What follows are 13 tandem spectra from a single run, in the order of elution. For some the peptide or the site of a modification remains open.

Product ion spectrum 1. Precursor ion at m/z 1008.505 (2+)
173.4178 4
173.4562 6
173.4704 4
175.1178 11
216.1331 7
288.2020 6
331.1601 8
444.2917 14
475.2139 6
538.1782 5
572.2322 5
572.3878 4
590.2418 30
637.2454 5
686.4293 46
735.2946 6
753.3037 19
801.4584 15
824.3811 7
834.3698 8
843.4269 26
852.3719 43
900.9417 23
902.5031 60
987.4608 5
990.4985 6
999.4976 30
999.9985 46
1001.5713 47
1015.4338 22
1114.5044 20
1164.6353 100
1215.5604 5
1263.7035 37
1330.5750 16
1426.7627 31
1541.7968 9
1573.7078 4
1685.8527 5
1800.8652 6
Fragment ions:
- y1, 175.1178
- b2, 216.1331
- y2, 288.2020
- b3, 331.1601
- y4, 444.2917
- b5, 475.2139
- b6-H2O, 572.2322
- y5, 572.3878
- b6, 590.2418
- y6, 686.4293
- b7-H2O, 735.2946
- b7, 753.3037
- y7, 801.4584
- a8, 824.3811
- b8-H2O, 834.3698
- y15^2+, 843.4269
- b8, 852.3719
- y16^2+, 900.9417
- y8, 902.5031
- precursor-H2O^2+, 999.4976
- precursor-NH3^2+, 999.9985
- y9, 1001.5713
- b9, 1015.4338
- b10, 1114.5044
- y10, 1164.6353
- b11, 1215.5604
- y11, 1263.7035
- b12, 1330.5750
- y12, 1426.7627
- y13, 1541.7968
- y15, 1685.8527
- y16, 1800.8652
Proposed peptide: SKDGSDYVYVTDNKGVIR - near certain
Observed mass: 2014.995 Da

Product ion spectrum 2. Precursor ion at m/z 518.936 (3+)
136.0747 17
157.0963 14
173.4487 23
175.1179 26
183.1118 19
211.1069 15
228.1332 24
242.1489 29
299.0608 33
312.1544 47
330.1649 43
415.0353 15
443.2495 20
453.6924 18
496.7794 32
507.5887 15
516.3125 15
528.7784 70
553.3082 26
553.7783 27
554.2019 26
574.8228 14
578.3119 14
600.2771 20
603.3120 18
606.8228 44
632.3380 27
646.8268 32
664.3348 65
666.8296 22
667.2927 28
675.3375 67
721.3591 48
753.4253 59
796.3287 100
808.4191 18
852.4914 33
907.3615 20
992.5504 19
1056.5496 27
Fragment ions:
- Y immonium, 136.0747
- y1, 175.1179
- b2-NH3, 211.1069
- b2, 228.1332
- y9-CH4SO^2+, 496.7794
- y9^2+, 528.7784
- y4, 553.3082
- y11-CH4SO^2+, 574.8228
- y10^2+, 578.3119
- y11^2+, 606.8228
- y12-CH4SO^2+, 632.3380
- y12^2+, 664.3348
- y13^2+, 721.3591
- y6, 753.4253
- y7, 852.4914
- y9-CH4SO, 992.5504
- y9, 1056.5496
Proposed peptide: LNDGVGM(ox)VSLSYKR - near certain
Observed mass: 1553.786 Da

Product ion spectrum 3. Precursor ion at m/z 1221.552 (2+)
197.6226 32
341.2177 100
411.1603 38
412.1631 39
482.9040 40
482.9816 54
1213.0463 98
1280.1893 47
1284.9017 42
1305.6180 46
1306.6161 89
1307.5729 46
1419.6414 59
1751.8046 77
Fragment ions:
- y3, 341.2177
- b4-NH3, 411.1603
- precursor-NH3^2+, 1213.0463
- y13, 1305.6180
- y14, 1419.6414
Proposed peptide: QNQGYTPSFNPSSSGSQGYNPPK - toss-up
Observed mass: 2441.089 Da

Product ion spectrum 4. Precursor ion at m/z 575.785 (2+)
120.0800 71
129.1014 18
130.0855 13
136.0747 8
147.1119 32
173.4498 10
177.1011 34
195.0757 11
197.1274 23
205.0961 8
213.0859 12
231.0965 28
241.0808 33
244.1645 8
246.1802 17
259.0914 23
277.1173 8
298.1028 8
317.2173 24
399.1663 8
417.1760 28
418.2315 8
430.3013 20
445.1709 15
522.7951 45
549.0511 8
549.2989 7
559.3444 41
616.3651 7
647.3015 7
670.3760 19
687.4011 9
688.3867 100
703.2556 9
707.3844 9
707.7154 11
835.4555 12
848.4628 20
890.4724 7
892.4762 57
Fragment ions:
- F immonium, 120.0800
- y1-H2O, 129.1014
- y1-NH3, 130.0855
- y1, 147.1119
- int GF-CO, 177.1011
- int GF, 205.0961
- a2, 231.0965
- b2-H2O, 241.0808
- y2, 246.1802
- b2, 259.0914
- int FE, 277.1173
- b3-H2O, 298.1028
- y3, 317.2173
- y7^2+, 418.2315
- y4, 430.3013
- b4-H2O, 445.1709
- y5, 559.3444
- y6-H2O, 670.3760
- y6, 688.3867
- b6-H2O, 703.2556
- y7, 835.4555
- y8, 892.4762
Proposed peptide: EEGFEELAVK - near certain
Observed mass: 1149.555 Da

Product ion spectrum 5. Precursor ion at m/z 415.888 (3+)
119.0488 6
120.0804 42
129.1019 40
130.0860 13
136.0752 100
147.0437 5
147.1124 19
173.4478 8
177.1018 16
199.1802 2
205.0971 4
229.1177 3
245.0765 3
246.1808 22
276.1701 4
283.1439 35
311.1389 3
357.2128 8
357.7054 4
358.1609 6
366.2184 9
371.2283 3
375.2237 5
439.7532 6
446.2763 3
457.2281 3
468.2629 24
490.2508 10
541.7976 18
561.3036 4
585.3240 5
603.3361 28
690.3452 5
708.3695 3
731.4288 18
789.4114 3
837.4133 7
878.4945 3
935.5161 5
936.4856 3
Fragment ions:
- F immonium, 120.0804
- y1-H2O, 129.1019
- y1-NH3, 130.0860
- Y immonium, 136.0752
- y1, 147.1124
- int FG-CO, 177.1018
- int FG, 205.0971
- int LD, 229.1177
- int DE, 245.0765
- y2, 246.1808
- int FK, 276.1701
- a2, 283.1439
- b2, 311.1389
- y3-H2O, 357.2128
- y6-NH3^2+, 357.7054
- int LDE, 358.1609
- y6^2+, 366.2184
- y3, 375.2237
- y7^2+, 439.7532
- int GFKL, 446.2763
- int LDEV, 457.2281
- y8^2+, 468.2629
- y4, 490.2508
- y9^2+, 541.7976
- y5-H2O, 585.3240
- y5, 603.3361
- y6, 731.4288
- y7, 878.4945
- y8, 935.5161
Proposed peptide: YFGFKLDEVK - near certain
Observed mass: 1244.642 Da

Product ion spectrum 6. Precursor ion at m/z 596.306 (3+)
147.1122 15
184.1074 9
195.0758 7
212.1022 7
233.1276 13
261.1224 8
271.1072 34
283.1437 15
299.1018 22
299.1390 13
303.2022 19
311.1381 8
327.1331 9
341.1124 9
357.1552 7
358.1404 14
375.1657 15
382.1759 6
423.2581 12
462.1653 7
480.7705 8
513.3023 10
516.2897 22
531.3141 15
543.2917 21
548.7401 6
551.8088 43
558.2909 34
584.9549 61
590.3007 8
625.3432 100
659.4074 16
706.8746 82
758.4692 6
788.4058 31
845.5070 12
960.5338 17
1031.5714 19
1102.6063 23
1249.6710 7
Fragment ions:
- y1, 147.1122
- a2, 184.1074
- b2-NH3, 195.0758
- b2, 212.1022
- int PY-CO, 233.1276
- int PY, 261.1224
- int YF-CO, 283.1437
- int YY-CO, 299.1390
- y3, 303.2022
- int YF, 311.1381
- int YY, 327.1331
- b3-H2O, 357.1552
- b3-NH3, 358.1404
- b3, 375.1657
- int YFA, 382.1759
- y8^2+, 423.2581
- y9^2+, 480.7705
- y5-H2O, 513.3023
- y10^2+, 516.2897
- y5, 531.3141
- y11-NH3^2+, 543.2917
- y11^2+, 551.8088
- y15^3+, 558.2909
- precursor-H2O^3+, 590.3007
- y12^2+, 625.3432
- y6, 659.4074
- y13^2+, 706.8746
- y7, 758.4692
- y14^2+, 788.4058
- y8, 845.5070
- y9, 960.5338
- y10, 1031.5714
- y11, 1102.6063
- y12, 1249.6710
Proposed peptide: NPYYFAADSVKLDGVK - near certain
Observed mass: 1785.896 Da

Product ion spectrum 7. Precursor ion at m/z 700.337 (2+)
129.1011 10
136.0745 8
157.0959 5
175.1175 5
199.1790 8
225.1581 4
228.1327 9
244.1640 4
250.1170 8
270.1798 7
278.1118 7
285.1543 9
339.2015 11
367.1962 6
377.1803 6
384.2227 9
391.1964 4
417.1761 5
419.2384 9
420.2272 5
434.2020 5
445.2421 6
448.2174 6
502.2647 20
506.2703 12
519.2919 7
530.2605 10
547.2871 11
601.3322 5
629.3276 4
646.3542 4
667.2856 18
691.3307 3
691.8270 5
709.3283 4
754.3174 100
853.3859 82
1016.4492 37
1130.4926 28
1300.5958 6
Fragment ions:
- a2, 129.1011
- Y immonium, 136.0745
- b2, 157.0959
- y1, 175.1175
- int LN, 228.1327
- int NY-CO, 250.1170
- b3, 270.1798
- int NY, 278.1118
- int GLN, 285.1543
- b4-NH3, 367.1962
- int NYV, 377.1803
- b4, 384.2227
- int LNY, 391.1964
- y3, 419.2384
- int GLNY, 448.2174
- y4, 506.2703
- a5, 519.2919
- b5-NH3, 530.2605
- b5, 547.2871
- b6-NH3, 629.3276
- b6, 646.3542
- y5, 667.2856
- precursor-H2O^2+, 691.3307
- precursor-NH3^2+, 691.8270
- y6, 754.3174
- y7, 853.3859
- y8, 1016.4492
- y9, 1130.4926
- y11, 1300.5958
Proposed peptide: VGLNYVSC[+58.0055]SPFR - very likely
Observed mass: 1398.659 Da

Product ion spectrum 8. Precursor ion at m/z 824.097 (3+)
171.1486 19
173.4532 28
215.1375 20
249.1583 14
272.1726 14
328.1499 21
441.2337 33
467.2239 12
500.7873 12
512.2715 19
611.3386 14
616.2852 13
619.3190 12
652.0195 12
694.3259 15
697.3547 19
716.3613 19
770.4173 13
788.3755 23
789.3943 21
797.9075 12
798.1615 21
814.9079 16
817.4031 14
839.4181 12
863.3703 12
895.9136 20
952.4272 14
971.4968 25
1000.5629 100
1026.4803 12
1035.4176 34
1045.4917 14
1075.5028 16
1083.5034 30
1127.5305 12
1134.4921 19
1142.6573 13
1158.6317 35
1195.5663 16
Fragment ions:
- b6-NH3, 467.2239
- y9^2+, 500.7873
- b8, 697.3547
- y9, 1000.5629
- y11, 1158.6317
- b14-H2O, 1195.5663
Proposed peptide: AGNAAVNVSAEAASVSAPSVQIDLTK - toss-up
Observed mass: 2469.269 Da

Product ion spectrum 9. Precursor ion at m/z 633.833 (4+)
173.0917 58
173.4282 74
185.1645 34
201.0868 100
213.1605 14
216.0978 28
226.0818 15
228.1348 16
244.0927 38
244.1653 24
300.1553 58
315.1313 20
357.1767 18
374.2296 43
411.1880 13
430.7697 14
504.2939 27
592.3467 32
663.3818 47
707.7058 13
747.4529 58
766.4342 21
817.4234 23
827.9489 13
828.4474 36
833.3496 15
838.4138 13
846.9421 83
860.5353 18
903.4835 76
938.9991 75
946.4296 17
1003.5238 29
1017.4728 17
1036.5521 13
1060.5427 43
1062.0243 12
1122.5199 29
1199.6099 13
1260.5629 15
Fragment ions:
- a2, 173.0917
- int VL-CO, 185.1645
- b2, 201.0868
- int VL, 213.1605
- int NE-CO, 216.0978
- int NE-H2O, 226.0818
- int LN, 228.1348
- int NE, 244.0927
- y2, 244.1653
- b3, 300.1553
- int NEA, 315.1313
- int LNE, 357.1767
- y7^2+, 374.2296
- y8^2+, 430.7697
- int PGLHV, 504.2939
- y7, 747.4529
- y14^2+, 766.4342
- y15^2+, 846.9421
- y8, 860.5353
- y16^2+, 903.4835
- y17^2+, 938.9991
- y18^2+, 1003.5238
- y19^2+, 1060.5427
Proposed peptide: AEVLNEALC[+58.0055]TARVEDLPGLHVPK - very likely
Observed mass: 2531.303 Da

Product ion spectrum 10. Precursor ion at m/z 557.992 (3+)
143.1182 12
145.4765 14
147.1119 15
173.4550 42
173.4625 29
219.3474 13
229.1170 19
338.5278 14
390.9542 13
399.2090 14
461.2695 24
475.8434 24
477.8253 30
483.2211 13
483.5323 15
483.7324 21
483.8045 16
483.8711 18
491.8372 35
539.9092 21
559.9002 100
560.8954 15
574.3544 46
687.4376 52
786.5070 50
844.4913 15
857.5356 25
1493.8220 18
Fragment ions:
- y1, 147.1119
- y4, 461.2695
- y5, 574.3544
- y6, 687.4376
- y7, 786.5070
- y8, 857.5356
Proposed peptide: TSNLLGASAAVLLNSIK - very likely
Observed mass: 1670.954 Da

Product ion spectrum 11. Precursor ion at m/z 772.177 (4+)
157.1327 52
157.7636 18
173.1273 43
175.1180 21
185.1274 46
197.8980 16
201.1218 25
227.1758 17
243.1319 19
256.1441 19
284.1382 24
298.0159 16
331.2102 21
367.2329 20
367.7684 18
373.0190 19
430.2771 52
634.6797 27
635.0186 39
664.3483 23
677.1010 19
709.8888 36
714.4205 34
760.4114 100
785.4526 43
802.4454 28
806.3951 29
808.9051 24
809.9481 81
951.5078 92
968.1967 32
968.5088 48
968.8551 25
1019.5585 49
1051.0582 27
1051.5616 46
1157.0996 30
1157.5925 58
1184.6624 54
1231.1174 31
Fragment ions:
- a2, 157.1327
- int LS-CO, 173.1273
- y1, 175.1180
- b2, 185.1274
- int LS, 201.1218
- int PW-CO, 256.1441
- int PW, 284.1382
- y3, 331.2102
- b4-H2O, 367.2329
- y4, 430.2771
- y18^3+, 634.6797
- y18^3+ iso1, 635.0186
- y14^2+, 709.8888
- y7, 714.4205
- y15^2+, 760.4114
- y8, 785.4526
- y16^2+, 809.9481
- y18^2+, 951.5078
- y10, 1019.5585
- y22^2+, 1157.0996
- y22^2+ iso1, 1157.5925
- b11, 1184.6624
Proposed peptide: IALSLKFPEANPWVTAAEKYAAGNIVVGR - very likely
Observed mass: 3084.679 Da

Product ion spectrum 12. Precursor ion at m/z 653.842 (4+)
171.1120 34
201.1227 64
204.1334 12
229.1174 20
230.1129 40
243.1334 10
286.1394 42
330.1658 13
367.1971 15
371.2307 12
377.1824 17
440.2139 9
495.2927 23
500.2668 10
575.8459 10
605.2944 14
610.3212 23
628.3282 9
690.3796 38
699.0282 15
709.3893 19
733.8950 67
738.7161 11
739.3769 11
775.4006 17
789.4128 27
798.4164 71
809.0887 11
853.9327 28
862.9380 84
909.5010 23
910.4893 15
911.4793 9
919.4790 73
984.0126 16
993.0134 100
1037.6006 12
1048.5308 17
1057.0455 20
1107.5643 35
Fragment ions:
- b2, 171.1120
- int SL, 201.1227
- y2, 204.1334
- int DI, 229.1174
- int TQ, 230.1129
- int LE, 243.1334
- b3, 286.1394
- int DIT, 330.1658
- y3, 367.1971
- int TQF, 377.1824
- y4, 495.2927
- b5, 500.2668
- y10^2+, 575.8459
- y5, 610.3212
- b6, 628.3282
- y13^2+, 690.3796
- y6, 709.3893
- y14^2+, 733.8950
- y20^3+, 738.7161
- b7, 775.4006
- y15-H2O^2+, 789.4128
- y15^2+, 798.4164
- y16-H2O^2+, 853.9327
- y16^2+, 862.9380
- y8, 909.5010
- y17^2+, 919.4790
- y18-H2O^2+, 984.0126
- y18^2+, 993.0134
- y9, 1037.6006
- y19-NH3^2+, 1048.5308
- y19^2+, 1057.0455
- y20^2+, 1107.5643
Proposed peptide: AVDITQFLEESGGDLKSLVDKYGK - near certain
Observed mass: 2611.339 Da

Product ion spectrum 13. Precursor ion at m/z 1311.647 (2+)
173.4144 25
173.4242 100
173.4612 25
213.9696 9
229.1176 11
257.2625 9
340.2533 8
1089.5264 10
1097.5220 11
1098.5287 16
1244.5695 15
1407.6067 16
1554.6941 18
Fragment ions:
- b2, 229.1176
- y18^2+, 1097.5220
- y10, 1244.5695
- y11, 1407.6067
- y12, 1554.6941
Proposed peptide: EVLSPITQSLFYFTEDEFIESK - toss-up
Observed mass: 2621.279 Da

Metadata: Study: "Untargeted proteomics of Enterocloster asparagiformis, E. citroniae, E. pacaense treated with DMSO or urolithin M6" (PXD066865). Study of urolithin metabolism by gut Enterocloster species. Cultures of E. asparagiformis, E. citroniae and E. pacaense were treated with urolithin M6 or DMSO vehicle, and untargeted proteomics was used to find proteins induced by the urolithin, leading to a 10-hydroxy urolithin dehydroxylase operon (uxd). Experimental condition: material: cell lysate; treatment: vehicle (DMSO); time: 4 h. Proteolytic enzyme: trypsin. The peptides were measured on Orbitrap Fusion.